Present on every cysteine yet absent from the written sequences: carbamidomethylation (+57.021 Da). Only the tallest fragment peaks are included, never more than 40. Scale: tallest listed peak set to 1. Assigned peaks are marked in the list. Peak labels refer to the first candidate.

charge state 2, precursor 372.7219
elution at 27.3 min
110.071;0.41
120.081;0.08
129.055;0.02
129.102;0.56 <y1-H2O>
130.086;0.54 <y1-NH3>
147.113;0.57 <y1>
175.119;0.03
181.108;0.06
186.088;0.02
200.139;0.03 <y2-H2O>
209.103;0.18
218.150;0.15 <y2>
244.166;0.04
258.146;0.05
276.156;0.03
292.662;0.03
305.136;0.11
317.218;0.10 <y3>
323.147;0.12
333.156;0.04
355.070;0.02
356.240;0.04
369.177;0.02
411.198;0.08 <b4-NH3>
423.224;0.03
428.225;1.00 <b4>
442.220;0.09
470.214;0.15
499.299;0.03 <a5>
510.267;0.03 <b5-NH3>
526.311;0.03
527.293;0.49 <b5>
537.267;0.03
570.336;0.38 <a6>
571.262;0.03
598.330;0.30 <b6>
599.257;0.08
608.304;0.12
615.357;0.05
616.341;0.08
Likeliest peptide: RVGDVAK (90%)
Modifications: none; Formula: C31H57N11O10; Mass error: +0.3 ppm; Explained intensity: 68%; Protein: ATP-dependent protease ATPase subunit HslU (hslU, A0A857DI80); Protein positions: 445-451; Taxon: Dehalobacter restrictus; Precursor neutral mass: 743.429 Da; Residues the ladder does not order: R1-D4

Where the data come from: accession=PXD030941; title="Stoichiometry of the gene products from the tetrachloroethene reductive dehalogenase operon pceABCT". The sample was sourced from Dehalobacter restrictus. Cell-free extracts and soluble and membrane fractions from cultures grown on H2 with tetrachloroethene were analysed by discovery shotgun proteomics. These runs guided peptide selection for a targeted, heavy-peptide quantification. The peptides come from proteins digested with trypsin. Spectra were acquired by HCD fragmentation; the instrument was Orbitrap Exploris 480.